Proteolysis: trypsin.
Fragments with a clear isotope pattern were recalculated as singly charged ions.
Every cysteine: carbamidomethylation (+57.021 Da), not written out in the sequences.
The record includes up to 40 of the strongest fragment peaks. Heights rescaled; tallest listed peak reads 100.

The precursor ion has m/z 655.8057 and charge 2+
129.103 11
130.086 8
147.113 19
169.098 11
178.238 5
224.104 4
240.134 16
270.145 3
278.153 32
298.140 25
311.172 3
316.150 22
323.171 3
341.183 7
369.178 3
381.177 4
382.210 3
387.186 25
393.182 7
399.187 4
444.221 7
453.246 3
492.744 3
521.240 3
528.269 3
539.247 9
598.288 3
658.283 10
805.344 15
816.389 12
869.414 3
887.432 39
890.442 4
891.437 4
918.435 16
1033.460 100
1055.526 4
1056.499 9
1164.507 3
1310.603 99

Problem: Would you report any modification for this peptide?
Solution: No, none.

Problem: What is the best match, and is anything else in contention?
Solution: DRQEEFIDMK, probability 0.99

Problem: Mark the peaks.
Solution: [(147.11, "y1"), (278.15, "y2"), (393.18, "y3"), (598.29, "y9++"), (658.28, "b5"), (805.34, "b6"), (918.44, "b7"), (1033.46, "b8"), (1164.51, "b9"), (129.10, "y1-H2O"), (130.09, "y1-NH3"), (890.44, "a7"), (1310.60, "parent")]

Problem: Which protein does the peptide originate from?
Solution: Serine/arginine repetitive matrix protein 2 isoform X2 (LOC113508757, A0A7E5X4P5, Trichoplusia ni), residues 820 to 829.

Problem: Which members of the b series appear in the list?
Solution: b5, b6, b7, b8 and b9.